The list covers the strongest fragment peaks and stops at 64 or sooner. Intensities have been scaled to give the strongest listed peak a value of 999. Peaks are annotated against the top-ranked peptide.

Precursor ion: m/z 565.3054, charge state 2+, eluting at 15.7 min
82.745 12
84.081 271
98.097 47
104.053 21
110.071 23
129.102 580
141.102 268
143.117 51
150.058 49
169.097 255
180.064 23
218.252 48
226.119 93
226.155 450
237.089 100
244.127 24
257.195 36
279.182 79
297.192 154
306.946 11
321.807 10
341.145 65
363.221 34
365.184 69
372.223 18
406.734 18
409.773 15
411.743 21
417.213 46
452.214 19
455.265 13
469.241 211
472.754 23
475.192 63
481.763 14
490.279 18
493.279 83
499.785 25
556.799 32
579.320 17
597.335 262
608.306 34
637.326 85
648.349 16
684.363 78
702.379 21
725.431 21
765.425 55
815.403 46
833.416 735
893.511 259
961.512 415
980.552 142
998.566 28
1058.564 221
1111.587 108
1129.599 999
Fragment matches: [(150.058, "y1 +M"), (237.089, "y2 +S"), (365.184, "y3 +K"), (493.279, "y4 +K"), (608.306, "y5 +D"), (833.416, "y7 +PQ"), (417.213, "y7++"), (961.512, "y8 +K"), (1058.564, "y9 +P"), (169.097, "b2 +AP"), (297.192, "b3 +K"), (637.326, "b6 +PQD"), (765.425, "b7 +K"), (893.511, "b8 +K"), (980.552, "b9 +S"), (815.403, "y7-H2O"), (279.182, "b3-H2O"), (141.102, "a2"), (1129.599, "p"), (226.119, "internal PQ"), (226.155, "internal PK"), (244.127, "internal DK"), (257.195, "internal KK"), (341.145, "internal PQD"), (372.223, "internal DKK"), (469.241, "internal KPQD"), (597.335, "internal PQDKK"), (684.363, "internal PQDKKS"), (84.081, "Imm-K-NH3"), (104.053, "Imm-M")]
Proposed sequence: APKPQDKKSM
Conf.: 99%
Next best: nothing close
Modifications: none
Molecular formula: C48H84N14O15S
Calculated monoisotopic mass: 1128.5961 Da
Mass error: +0.1 ppm
Matched intensity: 81%
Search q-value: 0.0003
Protein match: Activity-dependent neuroprotector homeobox protein (ADNP, Q9H2P0)
Protein positions: 272-281
Order taken from the database: P4-Q5

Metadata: The specimen is from Homo sapiens. No protease was added before measurement. For these measurements the instrument was orbitrap.